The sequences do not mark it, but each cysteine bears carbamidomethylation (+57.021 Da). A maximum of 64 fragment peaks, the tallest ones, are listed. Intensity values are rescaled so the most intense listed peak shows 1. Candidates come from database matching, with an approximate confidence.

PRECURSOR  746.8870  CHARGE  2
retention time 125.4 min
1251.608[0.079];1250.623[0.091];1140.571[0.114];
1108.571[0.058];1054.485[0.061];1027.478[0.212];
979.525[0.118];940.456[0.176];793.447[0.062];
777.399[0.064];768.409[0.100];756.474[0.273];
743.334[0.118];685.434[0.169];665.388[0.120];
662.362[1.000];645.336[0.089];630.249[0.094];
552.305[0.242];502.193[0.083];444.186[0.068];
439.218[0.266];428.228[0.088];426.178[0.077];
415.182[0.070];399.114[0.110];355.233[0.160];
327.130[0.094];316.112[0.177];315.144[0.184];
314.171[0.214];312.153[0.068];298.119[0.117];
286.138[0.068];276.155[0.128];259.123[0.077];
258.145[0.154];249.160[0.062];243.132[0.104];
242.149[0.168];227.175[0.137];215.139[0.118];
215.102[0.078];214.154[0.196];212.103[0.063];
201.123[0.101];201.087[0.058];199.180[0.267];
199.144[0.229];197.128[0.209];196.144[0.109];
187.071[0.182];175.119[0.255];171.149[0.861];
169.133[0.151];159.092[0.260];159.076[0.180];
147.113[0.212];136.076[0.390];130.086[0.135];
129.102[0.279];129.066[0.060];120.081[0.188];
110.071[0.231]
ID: VVDAEWQILYEK
Confidence in the match: 99%
Modifications: none; Elemental formula: C70H105N15O21; Theoretical neutral mass: 1491.7609 Da; Precursor error: -1.0 ppm; Backbone bonds with an ion: 10 of 11; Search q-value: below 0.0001; Species: Schistosoma mansoni; Order not shown by the fragments: none
Annotated peaks: a2 171.149, immonium Y 136.076, y1-H2O 129.102, y3 439.218, immonium W 159.092, y4 552.305, b2 199.144, b3 314.171, y1 147.113, internal-DAE 316.112, internal-QIL 355.233, y2-H2O 258.145, y1-NH3 130.086, y2 276.155, y5 665.388, y7 979.525, internal-WQI 428.228, internal-DAEW 502.193, internal-EWQ-H2O 426.178, internal-VDAE 415.182, internal-EWQ 444.186, internal-VDA 286.138, y6 793.447, y8 1108.571

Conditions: In terms of species, the sample is from Schistosoma mansoni. Experimental condition: material: male head; time: adult, 45 days after mouse infection; sex: male. Proteolysis: trypsin.